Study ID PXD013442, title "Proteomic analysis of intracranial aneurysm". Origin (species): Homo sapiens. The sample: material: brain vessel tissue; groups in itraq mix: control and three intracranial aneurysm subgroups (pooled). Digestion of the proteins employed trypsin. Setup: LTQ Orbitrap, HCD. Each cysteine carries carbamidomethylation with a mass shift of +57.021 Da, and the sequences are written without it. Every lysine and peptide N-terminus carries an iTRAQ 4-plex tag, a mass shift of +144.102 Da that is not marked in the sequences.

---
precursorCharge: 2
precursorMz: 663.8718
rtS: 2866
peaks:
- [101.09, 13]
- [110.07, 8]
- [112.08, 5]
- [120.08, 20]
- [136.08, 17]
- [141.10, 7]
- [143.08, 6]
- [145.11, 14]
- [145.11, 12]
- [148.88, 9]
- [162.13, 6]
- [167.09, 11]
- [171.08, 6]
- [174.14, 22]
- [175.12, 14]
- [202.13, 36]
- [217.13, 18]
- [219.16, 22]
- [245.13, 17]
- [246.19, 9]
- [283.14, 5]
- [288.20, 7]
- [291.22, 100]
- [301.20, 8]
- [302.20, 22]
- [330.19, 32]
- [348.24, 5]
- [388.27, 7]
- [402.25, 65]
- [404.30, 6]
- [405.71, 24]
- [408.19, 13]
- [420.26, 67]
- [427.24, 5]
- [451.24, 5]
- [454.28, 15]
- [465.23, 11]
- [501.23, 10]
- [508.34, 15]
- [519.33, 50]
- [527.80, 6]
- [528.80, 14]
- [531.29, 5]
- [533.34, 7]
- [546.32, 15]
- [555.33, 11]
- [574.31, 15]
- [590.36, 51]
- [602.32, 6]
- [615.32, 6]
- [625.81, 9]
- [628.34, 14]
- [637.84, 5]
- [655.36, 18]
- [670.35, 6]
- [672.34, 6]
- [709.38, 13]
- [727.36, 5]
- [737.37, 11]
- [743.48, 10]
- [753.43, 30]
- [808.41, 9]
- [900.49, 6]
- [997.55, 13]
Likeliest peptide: GQPFYAVEK
Chance of being right: 99%
Alternative assignments: none close
Modifications: only the fixed ones
Precursor error: +5.1 ppm
Intensity explained: 62%
Protein: Lipoma-preferred partner (LPP, Q93052)
Position in protein: 453-461
Organism: Homo sapiens
Observed mass: 1325.729 Da
Ions assigned: imm(F) at 120.08, imm(Y) at 136.08, b1 at 202.13, internal-PF-CO at 217.13, internal-PF at 245.13, y1 at 291.22, a2 at 302.20, b2 at 330.19, y2-H2O at 402.25, internal-PFY at 408.19, y2 at 420.26, b3 at 427.24, y3 at 519.33, a4 at 546.32, b4 at 574.31, y4 at 590.36, parent-NH3 2+ at 655.36, a5 at 709.38, b5 at 737.37, y5 at 753.43, b6 at 808.41, y6 at 900.49, y7 at 997.55